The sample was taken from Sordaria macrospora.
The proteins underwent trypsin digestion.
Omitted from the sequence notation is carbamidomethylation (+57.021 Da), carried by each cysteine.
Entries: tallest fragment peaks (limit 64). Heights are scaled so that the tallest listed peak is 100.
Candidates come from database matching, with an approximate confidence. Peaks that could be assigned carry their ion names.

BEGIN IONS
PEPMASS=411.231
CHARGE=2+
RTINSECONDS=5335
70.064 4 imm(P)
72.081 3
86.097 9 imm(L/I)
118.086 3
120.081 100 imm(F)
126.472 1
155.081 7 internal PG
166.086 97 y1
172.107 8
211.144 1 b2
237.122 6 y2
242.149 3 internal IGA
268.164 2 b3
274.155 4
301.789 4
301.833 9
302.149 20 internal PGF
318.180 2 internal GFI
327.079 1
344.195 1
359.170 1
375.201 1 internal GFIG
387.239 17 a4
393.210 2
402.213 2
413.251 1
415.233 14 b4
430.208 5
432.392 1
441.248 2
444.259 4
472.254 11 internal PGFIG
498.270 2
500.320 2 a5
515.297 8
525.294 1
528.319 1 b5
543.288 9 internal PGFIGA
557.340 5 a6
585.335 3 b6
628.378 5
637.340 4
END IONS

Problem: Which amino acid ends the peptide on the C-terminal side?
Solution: F, phenylalanine.

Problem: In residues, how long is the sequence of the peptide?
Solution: It has 8 residues.

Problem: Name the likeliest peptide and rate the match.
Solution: LPGFIGAF (98%)

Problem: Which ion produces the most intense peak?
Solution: That's imm(F) at m/z 120.081, in other words the immonium ion of phenylalanine.

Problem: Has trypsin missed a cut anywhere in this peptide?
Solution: No, none.